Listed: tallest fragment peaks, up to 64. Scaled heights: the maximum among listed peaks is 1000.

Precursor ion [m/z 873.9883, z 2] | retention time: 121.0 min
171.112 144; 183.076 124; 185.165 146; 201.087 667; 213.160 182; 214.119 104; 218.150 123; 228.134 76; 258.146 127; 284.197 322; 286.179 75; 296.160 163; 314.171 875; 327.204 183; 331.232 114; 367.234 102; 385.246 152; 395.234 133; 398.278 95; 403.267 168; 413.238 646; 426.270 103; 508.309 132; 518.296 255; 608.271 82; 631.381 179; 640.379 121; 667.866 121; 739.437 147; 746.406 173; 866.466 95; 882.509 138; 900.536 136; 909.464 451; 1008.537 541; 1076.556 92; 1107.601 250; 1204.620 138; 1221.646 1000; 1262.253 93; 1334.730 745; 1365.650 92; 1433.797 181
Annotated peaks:
  403.267 y3 +KQK
  518.296 y4 +D
  631.381 y5 +I
  746.406 y6 +D
  909.464 y7 +Y
  1008.537 y8 +V
  1107.601 y9 +V
  1221.646 y10 +N
  1334.730 y11 +I
  667.866 y11^2
  1433.797 y12 +V
  201.087 b2 +EA
  314.171 b3 +I
  413.238 b4 +V
  739.437 b7 +INV
  258.146 y2-NH3
  1204.620 y10-NH3
  183.076 b2-H2O
  296.160 b3-H2O
  395.234 b4-H2O
  508.309 b5-H2O
  286.179 a3
  385.246 a4
  185.165 int(IV-CO)
  213.160 int(IV)
  214.119 int(NV)
  228.134 int(IN)
  284.197 int(AIV)
  327.204 int(VIN)
  426.270 int(VINV)
Sequences that fit:
  EAIVINVVYDIDKQK: secure
Mods: none
Chemical formula: C79H131N19O25
Monoisotopic mass: 1745.9564 Da
Error: +3.3 ppm
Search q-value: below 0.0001
Protein match: Flavocytochrome C sulfide dehydrogenase (dhsU, O66598)
Protein positions: 387-401
Precursor neutral mass: 1745.962 Da
Residues whose order the peaks leave open: E1-A2, K13-K15

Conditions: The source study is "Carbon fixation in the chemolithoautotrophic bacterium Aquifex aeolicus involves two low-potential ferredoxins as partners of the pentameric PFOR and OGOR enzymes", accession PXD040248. Sample from Aquifex aeolicus. The protein sample was treated with trypsin for digestion. For these measurements the instrument was Q Exactive and fragmentation was done by HCD.